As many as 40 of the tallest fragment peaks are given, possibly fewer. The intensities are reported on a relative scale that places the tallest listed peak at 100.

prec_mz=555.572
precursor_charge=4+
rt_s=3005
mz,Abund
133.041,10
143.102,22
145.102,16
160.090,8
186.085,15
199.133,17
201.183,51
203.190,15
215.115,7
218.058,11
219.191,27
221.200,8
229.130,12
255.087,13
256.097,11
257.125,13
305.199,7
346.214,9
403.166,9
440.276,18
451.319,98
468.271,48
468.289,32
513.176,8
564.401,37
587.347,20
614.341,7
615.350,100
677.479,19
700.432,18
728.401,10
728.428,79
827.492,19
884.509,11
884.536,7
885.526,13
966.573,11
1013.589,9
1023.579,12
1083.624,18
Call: [+304.2054]-YFLVGAGAIGC[+57.0215]ELLK[+304.2054]
Probability: 0.99
Explained intensity: 64%
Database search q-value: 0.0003
Order taken from the database: A6-A8, C11-E12
Fragment assignments: y1+ at 451.32, y2+ at 564.40, y3+ at 677.48, y5+ at 966.57, y6+ at 1023.58, b1+ at 468.27, b2+ at 615.35, b3+ at 728.43, b4+ at 827.49, b5+ at 884.51, b8+ at 1083.62, a1+ at 440.28, a2+ at 587.35, a3+ at 700.43, int(GAG) at 186.09, int(GC[+57.0215]) at 218.06, int(GAGA) at 257.13, int(C[+57.0215]EL) at 403.17

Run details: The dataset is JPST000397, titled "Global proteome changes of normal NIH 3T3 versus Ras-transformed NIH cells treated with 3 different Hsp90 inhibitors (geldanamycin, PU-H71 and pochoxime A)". Source organism: Mus musculus. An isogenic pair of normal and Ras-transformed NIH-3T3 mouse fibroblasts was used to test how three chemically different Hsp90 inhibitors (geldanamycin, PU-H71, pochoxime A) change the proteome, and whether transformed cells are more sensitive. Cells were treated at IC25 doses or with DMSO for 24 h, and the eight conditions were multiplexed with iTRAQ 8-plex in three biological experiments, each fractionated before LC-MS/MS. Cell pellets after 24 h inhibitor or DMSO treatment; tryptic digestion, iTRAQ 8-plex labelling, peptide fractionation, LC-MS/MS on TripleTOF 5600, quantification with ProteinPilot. Sample conditions: material: cultured fibroblast cells; time: 24 h treatment; medium: DMEM with 10% fetal bovine serum; mixed in run: normal NIH-3T3 and Ras-transformed NIH-3T3 cells treated with vehicle (DMSO), geldanamycin, PU-H71 or pochoxime A. Enzymatic digestion was performed using trypsin. Which instrument? TripleTOF 5600.